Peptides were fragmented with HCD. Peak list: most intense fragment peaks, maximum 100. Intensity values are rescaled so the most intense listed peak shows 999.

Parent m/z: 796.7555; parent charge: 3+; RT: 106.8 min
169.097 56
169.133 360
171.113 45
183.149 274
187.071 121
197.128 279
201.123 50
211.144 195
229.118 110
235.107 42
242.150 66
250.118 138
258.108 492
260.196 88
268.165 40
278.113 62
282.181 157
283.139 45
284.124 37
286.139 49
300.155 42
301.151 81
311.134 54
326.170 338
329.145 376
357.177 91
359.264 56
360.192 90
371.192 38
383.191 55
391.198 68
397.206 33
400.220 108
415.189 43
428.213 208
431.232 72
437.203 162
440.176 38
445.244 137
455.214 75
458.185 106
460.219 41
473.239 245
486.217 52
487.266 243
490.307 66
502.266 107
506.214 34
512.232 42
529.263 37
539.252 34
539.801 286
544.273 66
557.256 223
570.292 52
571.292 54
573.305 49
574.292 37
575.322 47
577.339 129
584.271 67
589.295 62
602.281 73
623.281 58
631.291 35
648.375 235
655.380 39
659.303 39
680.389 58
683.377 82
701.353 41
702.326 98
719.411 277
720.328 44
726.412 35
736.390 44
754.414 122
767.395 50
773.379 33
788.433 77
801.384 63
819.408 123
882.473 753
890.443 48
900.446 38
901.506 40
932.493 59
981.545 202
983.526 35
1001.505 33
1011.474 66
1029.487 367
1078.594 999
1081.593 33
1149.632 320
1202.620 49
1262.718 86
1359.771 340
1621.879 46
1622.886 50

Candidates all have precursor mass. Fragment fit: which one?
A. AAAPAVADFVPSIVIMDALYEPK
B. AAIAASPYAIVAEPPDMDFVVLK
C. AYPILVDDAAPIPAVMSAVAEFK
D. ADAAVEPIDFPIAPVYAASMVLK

D fits best. Matching the b and y ions to the spectrum gives 0 for A, 2 for B, 2 for C and 22 for D.

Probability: 0.99
Peak annotations:
  260.196 y2
  359.264 y3
  490.307 y4
  577.339 y5
  648.375 y6
  719.411 y7
  882.473 y8
  981.545 y9
  1078.594 y10
  539.801 y10++
  1149.632 y11
  575.322 y11++
  1262.718 y12
  1359.771 y13
  680.389 y13++
  187.071 b2
  258.108 b3
  329.145 b4
  428.213 b5
  557.256 b6
  767.395 b8
  1029.487 b10
  311.134 b4-H2O
  1011.474 b10-H2O
  301.151 a4
  400.220 a5
  529.263 a6
  169.097 int AP
  169.133 int PV-CO
  171.113 int AV
  183.149 int PI-CO
  197.128 int PV
  201.123 int VE-CO
  211.144 int PI
  229.118 int VE
  235.107 int YA
  242.150 int AAV
  268.165 int APV
  282.181 int PIA
  300.155 int AVE
  326.170 int VEP
  357.177 int DAAV
  360.192 int PVY
  371.192 int AAVE
  397.206 int AVEP
  431.232 int SMVL
  455.214 int EPID
  473.239 int PIDF
  502.266 int PVYAA
  570.292 int PIDFP
  589.295 int PVYAAS
  683.377 int PIDFPI